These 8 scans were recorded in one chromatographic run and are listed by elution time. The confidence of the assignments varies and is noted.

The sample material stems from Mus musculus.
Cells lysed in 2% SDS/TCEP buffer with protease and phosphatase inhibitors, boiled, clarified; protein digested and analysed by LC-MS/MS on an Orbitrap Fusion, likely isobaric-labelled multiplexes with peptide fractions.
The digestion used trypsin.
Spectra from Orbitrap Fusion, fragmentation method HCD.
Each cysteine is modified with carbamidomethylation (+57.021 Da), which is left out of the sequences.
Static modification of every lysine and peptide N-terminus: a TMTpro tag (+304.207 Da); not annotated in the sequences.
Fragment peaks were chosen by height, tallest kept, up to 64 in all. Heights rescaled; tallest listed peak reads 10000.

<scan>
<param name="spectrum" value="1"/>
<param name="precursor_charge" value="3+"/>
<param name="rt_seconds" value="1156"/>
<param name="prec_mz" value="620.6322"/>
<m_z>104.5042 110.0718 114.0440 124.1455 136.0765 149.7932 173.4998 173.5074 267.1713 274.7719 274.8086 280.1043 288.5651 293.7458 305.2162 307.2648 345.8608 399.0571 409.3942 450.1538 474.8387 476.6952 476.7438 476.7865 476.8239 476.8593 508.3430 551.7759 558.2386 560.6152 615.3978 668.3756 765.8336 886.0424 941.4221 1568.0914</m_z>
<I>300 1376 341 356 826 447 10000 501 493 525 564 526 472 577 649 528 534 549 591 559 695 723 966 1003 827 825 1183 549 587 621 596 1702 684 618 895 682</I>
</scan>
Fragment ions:
110.07 Imm-H
136.08 Imm-Y
305.22 whole tag
508.34 y2
668.38 y3
941.42 b6
Proposed peptide: GGDEYDNHCGK (about even, 60%) / another sequence or form (about even, 40%)

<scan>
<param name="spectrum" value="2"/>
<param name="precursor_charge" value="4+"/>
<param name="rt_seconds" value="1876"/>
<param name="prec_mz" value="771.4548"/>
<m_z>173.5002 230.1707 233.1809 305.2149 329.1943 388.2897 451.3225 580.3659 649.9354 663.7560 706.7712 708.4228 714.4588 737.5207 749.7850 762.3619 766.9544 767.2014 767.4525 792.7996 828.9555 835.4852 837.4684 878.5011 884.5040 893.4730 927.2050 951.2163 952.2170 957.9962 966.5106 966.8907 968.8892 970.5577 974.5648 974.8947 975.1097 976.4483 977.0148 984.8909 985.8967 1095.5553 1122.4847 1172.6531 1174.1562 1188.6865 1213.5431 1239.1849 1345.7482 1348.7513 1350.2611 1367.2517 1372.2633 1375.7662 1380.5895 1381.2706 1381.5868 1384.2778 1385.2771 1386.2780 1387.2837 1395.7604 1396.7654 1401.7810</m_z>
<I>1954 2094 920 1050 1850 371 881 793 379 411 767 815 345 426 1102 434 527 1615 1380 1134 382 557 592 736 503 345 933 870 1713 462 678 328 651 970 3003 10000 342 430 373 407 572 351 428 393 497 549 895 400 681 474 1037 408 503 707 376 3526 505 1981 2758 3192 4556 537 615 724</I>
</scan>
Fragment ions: no ion series assigned
Proposed peptide: unknown

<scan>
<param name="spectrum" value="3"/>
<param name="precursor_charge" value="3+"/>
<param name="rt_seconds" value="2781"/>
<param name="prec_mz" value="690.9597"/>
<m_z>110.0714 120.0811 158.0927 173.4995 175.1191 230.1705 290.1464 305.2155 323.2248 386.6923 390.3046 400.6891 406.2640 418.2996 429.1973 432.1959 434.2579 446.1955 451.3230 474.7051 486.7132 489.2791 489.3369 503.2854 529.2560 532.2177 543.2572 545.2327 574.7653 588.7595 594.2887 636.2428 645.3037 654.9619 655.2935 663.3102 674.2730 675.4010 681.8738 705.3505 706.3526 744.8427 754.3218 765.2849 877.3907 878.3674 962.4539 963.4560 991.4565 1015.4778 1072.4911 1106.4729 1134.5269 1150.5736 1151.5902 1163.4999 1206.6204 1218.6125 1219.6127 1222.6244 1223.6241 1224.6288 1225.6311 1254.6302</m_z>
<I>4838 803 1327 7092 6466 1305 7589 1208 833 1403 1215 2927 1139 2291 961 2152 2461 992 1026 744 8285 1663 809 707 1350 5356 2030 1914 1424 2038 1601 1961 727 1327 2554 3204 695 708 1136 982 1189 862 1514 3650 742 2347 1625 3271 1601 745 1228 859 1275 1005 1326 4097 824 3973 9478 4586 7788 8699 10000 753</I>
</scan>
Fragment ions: no ion series assigned
Proposed peptide: unknown

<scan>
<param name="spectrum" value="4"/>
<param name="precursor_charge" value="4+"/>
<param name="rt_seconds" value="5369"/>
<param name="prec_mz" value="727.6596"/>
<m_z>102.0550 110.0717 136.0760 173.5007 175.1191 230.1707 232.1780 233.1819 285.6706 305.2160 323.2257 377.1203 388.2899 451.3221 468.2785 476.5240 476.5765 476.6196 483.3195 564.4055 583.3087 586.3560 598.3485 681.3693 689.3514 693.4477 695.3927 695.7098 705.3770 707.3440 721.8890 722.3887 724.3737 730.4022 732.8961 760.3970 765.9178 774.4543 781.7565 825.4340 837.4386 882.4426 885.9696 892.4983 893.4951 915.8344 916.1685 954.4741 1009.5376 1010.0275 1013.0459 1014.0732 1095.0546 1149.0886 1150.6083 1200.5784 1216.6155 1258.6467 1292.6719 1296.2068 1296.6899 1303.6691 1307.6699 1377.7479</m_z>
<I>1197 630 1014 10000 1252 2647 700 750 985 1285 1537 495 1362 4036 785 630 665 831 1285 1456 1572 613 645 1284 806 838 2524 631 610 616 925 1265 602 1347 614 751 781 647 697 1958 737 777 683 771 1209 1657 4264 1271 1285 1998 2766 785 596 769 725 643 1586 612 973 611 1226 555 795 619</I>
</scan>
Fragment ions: no ion series assigned
Proposed peptide: none found

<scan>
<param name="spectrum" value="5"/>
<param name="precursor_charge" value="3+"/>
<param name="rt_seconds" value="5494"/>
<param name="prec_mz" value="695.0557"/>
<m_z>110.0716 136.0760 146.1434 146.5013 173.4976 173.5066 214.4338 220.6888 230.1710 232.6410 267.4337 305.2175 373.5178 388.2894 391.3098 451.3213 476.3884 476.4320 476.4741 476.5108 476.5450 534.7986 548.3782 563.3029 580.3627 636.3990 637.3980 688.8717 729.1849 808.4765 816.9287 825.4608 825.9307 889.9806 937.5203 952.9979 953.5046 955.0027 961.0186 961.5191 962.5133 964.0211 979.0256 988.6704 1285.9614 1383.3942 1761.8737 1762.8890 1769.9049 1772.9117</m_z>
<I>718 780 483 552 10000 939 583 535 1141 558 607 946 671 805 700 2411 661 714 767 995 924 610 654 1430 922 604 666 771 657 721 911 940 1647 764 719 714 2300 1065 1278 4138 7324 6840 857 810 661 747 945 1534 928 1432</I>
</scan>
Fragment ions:
305.22 whole tag
451.32 y1
563.30 b2
580.36 y2
808.48 y4
816.93 b11^2
825.46 y11^2
937.52 y5
Proposed peptide: EEVQSLREEVEK (highly likely, 85%) / another sequence or form (less likely, 15%)
Share of listed intensity explained: 13%

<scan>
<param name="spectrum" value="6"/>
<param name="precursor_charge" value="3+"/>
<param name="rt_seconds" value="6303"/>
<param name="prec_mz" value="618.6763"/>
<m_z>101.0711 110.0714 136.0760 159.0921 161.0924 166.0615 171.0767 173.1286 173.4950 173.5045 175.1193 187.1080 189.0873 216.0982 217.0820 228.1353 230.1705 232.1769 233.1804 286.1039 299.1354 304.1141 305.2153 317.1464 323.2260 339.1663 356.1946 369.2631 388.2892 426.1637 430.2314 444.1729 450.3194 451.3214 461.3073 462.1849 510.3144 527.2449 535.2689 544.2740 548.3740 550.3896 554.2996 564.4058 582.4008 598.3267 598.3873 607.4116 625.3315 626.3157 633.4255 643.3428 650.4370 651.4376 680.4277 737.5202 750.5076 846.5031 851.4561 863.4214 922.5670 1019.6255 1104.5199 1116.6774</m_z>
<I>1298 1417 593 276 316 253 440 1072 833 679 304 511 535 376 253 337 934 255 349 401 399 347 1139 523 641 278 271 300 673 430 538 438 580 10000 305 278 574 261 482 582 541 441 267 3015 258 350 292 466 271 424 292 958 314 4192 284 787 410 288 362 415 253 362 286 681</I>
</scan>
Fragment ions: no ion series assigned
Proposed peptide: unidentified

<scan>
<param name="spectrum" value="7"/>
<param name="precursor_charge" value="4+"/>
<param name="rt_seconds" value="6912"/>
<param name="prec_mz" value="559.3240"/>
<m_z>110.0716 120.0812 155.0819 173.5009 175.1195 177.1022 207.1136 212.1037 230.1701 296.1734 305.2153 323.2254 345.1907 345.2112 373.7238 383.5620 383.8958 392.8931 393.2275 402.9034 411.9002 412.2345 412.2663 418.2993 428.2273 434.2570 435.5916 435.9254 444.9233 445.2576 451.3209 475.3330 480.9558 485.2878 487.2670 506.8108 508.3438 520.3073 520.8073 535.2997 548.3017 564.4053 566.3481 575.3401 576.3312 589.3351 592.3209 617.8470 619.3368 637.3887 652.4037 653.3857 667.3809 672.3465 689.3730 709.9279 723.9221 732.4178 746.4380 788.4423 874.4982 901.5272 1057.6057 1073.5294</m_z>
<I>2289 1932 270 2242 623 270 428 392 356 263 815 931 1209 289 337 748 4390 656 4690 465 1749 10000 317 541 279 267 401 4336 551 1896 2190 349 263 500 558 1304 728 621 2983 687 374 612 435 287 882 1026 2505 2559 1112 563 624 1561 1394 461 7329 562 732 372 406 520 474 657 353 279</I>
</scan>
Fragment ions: no ion series assigned
Proposed peptide: no confident match

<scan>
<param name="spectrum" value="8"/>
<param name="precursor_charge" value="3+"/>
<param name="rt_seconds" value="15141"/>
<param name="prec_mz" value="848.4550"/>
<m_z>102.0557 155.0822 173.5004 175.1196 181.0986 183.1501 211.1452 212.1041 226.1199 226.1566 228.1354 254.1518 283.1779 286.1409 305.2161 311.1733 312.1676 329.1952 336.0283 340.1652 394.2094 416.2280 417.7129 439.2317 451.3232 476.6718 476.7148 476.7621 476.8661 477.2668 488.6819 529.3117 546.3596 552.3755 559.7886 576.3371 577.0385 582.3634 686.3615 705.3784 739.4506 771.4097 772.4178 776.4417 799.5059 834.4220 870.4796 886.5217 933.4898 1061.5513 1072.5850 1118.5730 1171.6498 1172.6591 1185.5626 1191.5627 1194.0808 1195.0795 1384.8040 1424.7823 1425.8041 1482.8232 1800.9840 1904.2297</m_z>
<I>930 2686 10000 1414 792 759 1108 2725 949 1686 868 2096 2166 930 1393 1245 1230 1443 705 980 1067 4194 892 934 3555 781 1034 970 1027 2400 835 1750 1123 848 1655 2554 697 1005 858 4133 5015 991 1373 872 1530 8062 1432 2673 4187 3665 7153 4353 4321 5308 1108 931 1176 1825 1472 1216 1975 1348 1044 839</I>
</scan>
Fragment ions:
102.06 Imm-E
155.08 GP internal
175.12 y1
183.15 PI-28 internal
211.15 PI internal
212.10 GPG internal
228.14 VQ internal
254.15 PGV internal
286.14 VGE internal
305.22 whole tag
311.17 GPGV internal
312.17 y3-17
329.20 y3
340.17 QGPG internal
416.23 y4
477.27 b2
529.31 y5
576.34 b3
705.38 b4
739.45 y7
834.42 b5
886.52 y8
933.49 b6
1061.55 b7
1072.59 y10
1118.57 b8
1171.65 y11
1172.66 y11 iso1
Proposed peptide: GDVEEVQGPGVVGEFPIISPGR at M+1 (highly likely, 90%)
Share of listed intensity explained: 60%